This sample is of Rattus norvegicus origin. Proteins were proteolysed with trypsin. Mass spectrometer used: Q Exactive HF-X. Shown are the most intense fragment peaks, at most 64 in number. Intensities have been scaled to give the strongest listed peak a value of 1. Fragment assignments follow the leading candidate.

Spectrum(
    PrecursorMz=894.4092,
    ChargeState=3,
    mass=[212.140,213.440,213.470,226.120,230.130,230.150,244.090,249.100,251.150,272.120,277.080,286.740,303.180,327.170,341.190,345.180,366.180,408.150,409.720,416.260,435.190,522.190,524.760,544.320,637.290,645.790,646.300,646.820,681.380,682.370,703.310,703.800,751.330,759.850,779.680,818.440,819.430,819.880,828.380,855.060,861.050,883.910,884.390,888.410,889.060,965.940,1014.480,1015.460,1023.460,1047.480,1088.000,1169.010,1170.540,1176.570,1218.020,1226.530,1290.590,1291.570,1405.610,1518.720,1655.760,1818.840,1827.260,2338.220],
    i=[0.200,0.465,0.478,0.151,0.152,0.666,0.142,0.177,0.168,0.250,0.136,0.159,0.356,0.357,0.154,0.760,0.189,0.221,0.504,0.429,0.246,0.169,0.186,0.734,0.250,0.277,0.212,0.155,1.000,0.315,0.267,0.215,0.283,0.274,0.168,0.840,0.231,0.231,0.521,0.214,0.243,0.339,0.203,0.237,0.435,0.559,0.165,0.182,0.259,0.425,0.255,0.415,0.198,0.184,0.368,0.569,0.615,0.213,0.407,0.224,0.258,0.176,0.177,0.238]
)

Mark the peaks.
303.180,y2+
416.260,y3+
544.320,y4+
681.380,y5+
341.190,y5++
818.440,y6+
409.720,y6++
1176.570,y9+
1290.590,y10+
645.790,y10++
1405.610,y11+
703.310,y11++
1518.720,y12+
759.850,y12++
1655.760,y13+
828.380,y13++
965.940,y15++
1023.460,y16++
1169.010,y18++
779.680,y18+++
1226.530,y19++
230.150,b2+
345.180,b3+
751.330,b6+
637.290,y10-NH3++
819.880,y13-NH3++
883.910,y14-NH3++
1218.020,y19-NH3++
212.140,b2-H2O+
327.170,b3-H2O+
888.410,prec-H2O+++
244.090,internal-QD
251.150,internal-HL

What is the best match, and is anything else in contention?
TKDYQDFQHLDNENDHHQLQR
Match confidence: firm, 99%
Also possible: none found